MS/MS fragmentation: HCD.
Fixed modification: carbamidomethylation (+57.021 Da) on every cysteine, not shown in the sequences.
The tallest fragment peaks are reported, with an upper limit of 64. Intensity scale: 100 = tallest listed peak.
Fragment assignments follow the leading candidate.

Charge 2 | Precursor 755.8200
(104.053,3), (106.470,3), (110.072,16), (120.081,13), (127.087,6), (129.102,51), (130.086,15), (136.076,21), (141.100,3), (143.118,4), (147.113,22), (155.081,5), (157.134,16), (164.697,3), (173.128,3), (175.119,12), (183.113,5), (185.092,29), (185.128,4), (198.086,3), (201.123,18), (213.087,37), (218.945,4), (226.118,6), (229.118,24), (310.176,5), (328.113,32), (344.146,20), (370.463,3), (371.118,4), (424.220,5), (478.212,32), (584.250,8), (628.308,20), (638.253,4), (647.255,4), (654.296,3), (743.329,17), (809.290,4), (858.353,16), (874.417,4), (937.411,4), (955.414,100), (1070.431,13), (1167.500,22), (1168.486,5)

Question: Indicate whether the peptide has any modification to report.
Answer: Modifications to report: none.

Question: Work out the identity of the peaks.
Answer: y1 +K = 147.113 | y2 +Y = 310.176 | y3 +N = 424.220 | y5 +GF = 628.308 | y6 +D = 743.329 | y7 +D = 858.353 | y8 +P = 955.414 | y8(2+) = 478.212 | y9 +D = 1070.431 | y10 +P = 1167.500 | y10(2+) = 584.250 | b2 +LD = 229.118 | b3 +D = 344.146 | y1-H2O = 129.102 | y1-NH3 = 130.086 | y8-H2O = 937.411 | a2 = 201.123 | internal-DP-CO = 185.092 | internal-DP = 213.087 | internal-DDP = 328.113 | immonium F = 120.081 | immonium Y = 136.076

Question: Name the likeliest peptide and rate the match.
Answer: LDDPDPDDGFNYK (99%)

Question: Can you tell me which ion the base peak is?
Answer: Identity of m/z 955.414: y8 - the last 8 residues (PDDGFNYK), charge 1+.